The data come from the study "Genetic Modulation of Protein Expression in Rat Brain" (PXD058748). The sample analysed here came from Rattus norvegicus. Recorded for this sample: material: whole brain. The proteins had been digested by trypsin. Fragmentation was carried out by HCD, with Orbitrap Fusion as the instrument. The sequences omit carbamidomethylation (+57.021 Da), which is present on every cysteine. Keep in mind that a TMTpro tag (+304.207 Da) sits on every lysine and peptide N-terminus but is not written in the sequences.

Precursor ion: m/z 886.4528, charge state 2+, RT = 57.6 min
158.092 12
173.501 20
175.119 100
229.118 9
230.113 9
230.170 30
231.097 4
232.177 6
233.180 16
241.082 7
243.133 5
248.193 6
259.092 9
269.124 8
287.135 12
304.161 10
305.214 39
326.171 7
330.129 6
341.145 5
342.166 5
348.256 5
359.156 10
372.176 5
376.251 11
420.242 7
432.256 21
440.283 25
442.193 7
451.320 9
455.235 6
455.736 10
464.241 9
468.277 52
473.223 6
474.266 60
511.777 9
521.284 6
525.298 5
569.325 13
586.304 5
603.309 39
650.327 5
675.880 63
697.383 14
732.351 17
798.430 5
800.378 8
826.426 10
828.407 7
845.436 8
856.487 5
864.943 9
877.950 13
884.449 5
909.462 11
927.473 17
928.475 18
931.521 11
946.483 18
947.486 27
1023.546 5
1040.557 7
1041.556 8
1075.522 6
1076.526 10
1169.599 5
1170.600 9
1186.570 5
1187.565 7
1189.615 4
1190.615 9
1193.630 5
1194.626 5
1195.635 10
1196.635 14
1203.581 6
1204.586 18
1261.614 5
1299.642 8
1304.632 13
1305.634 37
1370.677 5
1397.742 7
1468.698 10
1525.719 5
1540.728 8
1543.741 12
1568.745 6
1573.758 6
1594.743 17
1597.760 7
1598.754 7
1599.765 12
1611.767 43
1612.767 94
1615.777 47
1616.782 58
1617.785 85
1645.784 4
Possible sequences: {"YTQETIEEAVER": "99%"}
PTMs: only the fixed ones; Monoisotopic mass: 1770.8960 Da; Bonds covered: 10 of 11; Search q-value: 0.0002; Organism: Rattus norvegicus; Measured neutral mass: 1770.891 Da; Stretches of unproven order: A9-V10
Peak annotations:
y1 175.119
y4 474.266
b1 468.277
y5 603.309
tag ion 305.214
a1 440.283
y8 946.483
y8-H2O 928.475
y6 732.351
b5 927.473
b3 697.383
y11 1304.632
b2 569.325
y1-NH3 158.092
y2-NH3 287.135
b5-H2O 909.462
b4 826.426
internal TQE 359.156
y2 304.161
y7 845.436
b6 isotope 1041.556
b6 1040.557
y7-NH3 828.407
y10 1203.581
y9 1075.522
internal EEA 330.129
internal ETIE 473.223
b7 1169.599
internal IEE 372.176
internal TQE-H2O 341.145
a4 798.430